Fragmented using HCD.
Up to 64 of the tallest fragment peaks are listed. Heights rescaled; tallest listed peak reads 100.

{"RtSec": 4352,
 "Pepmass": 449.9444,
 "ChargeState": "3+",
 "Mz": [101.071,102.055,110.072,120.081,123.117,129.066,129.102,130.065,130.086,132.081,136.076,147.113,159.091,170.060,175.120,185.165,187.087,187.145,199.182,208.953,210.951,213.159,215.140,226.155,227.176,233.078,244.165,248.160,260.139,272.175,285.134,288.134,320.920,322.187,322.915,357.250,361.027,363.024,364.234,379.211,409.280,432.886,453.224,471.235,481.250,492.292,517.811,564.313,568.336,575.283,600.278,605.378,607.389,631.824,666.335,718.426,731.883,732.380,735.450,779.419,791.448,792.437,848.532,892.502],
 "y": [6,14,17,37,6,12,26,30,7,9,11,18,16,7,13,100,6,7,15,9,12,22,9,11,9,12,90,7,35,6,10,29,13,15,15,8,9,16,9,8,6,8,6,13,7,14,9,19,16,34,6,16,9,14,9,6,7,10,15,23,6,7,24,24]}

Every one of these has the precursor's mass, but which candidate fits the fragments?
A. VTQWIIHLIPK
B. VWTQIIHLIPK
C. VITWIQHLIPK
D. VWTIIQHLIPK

C

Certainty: 99%
Labelled peaks:
y1 147.113
y2 244.165
y3 357.250
y5 607.389
y6 735.450
y7 848.532
y8++ 517.811
y9++ 568.336
b2 213.159
y1-H2O 129.102
y1-NH3 130.086
y2-H2O 226.155
y6-NH3 718.426
a2 185.165
HLI internal 364.234
IQH internal 379.211
IQHL internal 492.292
immonium Q 101.071
immonium H 110.072
immonium W 159.091